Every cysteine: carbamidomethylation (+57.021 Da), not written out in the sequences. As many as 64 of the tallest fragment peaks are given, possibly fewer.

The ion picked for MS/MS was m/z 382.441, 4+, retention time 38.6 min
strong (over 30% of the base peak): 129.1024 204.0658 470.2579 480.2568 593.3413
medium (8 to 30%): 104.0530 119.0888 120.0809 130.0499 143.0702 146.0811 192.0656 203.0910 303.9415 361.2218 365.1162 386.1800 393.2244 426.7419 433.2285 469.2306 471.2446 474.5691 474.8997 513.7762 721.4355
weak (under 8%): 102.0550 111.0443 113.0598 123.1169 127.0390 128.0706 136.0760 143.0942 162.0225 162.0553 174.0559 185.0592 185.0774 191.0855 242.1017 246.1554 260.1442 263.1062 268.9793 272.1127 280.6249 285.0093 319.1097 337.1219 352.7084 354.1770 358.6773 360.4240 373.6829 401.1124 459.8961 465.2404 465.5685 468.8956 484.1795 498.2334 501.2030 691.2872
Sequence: DNRDSSMKLSFRA (confidence 99%)
PTMs: none | Calculated monoisotopic mass: 1525.7307 Da | Share of listed intensity explained: 39% | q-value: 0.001 | From protein: Chromogranin-A (CHGA, P10645) | Residues: 366-378 | Order not fixed by the main ion series: R12-A13
Fragment assignments: 104.05 immonium M, 120.08 immonium F, 185.08 b3-NH3++, 242.10 b4-H2O++, 246.16 y2, 352.71 y6-NH3++, 361.22 y6++, 386.18 b3, 393.22 y3, 426.74 y7++, 433.23 y11+++, 470.26 y8++, 471.24 y12+++, 480.26 y4, 484.18 b4-NH3, 501.20 b4, 513.78 y9++, 593.34 y5, 721.44 y6

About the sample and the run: The sample material stems from Homo sapiens. No protease digestion was performed before the peptides were measured. These spectra were measured on Orbitrap Exploris 480.